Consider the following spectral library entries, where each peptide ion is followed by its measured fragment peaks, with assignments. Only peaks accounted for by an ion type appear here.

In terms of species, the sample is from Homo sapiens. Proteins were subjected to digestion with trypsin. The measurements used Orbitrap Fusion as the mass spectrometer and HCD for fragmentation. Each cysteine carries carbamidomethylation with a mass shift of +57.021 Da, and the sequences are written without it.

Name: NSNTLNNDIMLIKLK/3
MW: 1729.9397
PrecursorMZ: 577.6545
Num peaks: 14
129.1021 305 y1-H2O
130.0857 324 y1-NH3
147.1125 335 y1
174.0873 403 a2
202.0819 521 b2
242.1869 251 y2-H2O
260.1966 284 y2
344.1200 251 internal NND
388.2914 548 y3
501.3735 282 y4
601.3501 256 y10(2+)
614.4599 730 y5
745.5026 999 y6
855.3596 246 b8-H2O
Certainty: confident